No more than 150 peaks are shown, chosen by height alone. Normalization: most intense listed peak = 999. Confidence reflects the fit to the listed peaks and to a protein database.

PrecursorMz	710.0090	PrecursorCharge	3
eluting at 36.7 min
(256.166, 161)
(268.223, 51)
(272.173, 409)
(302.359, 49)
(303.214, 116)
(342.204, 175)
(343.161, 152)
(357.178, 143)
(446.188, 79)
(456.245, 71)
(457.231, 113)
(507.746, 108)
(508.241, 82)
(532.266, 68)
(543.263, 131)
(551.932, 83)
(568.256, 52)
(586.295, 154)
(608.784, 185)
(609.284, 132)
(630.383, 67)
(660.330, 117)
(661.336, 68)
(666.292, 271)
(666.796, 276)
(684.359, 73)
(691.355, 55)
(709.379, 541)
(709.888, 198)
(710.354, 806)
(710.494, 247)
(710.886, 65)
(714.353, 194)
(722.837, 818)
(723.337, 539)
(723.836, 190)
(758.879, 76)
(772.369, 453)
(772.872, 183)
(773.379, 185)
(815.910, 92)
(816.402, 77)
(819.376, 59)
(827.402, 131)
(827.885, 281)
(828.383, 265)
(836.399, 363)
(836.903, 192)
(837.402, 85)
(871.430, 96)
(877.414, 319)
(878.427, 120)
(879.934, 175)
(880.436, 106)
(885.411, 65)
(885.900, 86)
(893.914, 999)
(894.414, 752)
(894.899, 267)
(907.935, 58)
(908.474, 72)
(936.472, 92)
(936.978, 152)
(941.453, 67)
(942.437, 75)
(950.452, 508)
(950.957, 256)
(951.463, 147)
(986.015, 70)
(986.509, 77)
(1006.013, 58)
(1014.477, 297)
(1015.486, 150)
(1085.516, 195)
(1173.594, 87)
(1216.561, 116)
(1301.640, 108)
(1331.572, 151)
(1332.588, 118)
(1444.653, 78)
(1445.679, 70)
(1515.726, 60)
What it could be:
#1 DLLDQVIDMAHYQGQEPR | very high, 99%
Modified residues: none
Molecular formula: C91H142N26O31S
Theoretical neutral mass: 2127.0055 Da
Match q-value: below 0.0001
Taxon: Myxococcus xanthus
Observed mass: 2127.005 Da
Annotated peaks:
893.914 y15²⁺
722.837 y12²⁺
894.414 y15²⁺ isotope
723.337 y12²⁺ isotope
950.452 y16²⁺
772.369 y13²⁺
272.173 y2
836.399 y14²⁺
877.414 y7
1014.477 y8
827.885 y14-NH3²⁺
666.796 y11²⁺ isotope
666.292 y11²⁺
828.383 y14-NH3²⁺ isotope
950.957 y16²⁺ isotope
1085.516 y9
714.353 y6
836.903 y14²⁺ isotope
723.836 y12²⁺ 2nd isotope
773.379 y13²⁺ 2nd isotope
608.784 y10²⁺
772.872 y13²⁺ isotope
342.204 b3
586.295 y5
343.161 int. DQV
1331.572 y11
1015.486 y8 isotope
951.463 y16²⁺ 2nd isotope
357.178 int. LDQ
609.284 y10²⁺ isotope
543.263 y9²⁺
827.402 y14-H2O²⁺
1216.561 y10
457.231 b4
507.746 y8²⁺
837.402 y14²⁺ 2nd isotope
1444.653 y12
684.359 b6
456.245 int. LDQV
941.453 y16-H2O²⁺
885.411 y15-NH3²⁺
568.256 b5-NH3

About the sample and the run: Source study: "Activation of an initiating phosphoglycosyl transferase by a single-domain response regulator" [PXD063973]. The sample under study is from Myxococcus xanthus DK 1622. Sample details: strain: DK1622 background; material: cells. Peptides were generated by digestion with trypsin. Spectra were acquired by HCD fragmentation; the instrument was Orbitrap Exploris 480.